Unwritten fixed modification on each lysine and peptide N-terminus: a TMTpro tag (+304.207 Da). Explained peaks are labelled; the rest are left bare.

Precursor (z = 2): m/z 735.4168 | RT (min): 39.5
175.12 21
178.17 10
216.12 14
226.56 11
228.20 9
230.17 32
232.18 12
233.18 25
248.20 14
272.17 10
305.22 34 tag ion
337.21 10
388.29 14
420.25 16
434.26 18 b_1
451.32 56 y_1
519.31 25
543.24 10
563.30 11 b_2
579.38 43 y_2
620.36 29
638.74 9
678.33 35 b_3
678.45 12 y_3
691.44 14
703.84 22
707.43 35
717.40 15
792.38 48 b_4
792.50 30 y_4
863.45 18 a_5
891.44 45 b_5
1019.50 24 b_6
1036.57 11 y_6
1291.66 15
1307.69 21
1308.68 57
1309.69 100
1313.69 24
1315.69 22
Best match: EEDNVQK
Certainty: 0.99
Formula: C50[13C]14H106N12[15N]4O22
Cleavages seen: 6 of 6
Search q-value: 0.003
Species: Mus musculus
Observed mass: 1468.819 Da

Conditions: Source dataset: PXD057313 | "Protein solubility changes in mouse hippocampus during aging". Sample from Mus musculus. Recorded for this sample: run type: fraction series; material: hippocampus; fraction: 14. Digestion protease: trypsin. Spectra were acquired by HCD fragmentation; the instrument was Orbitrap Exploris 480.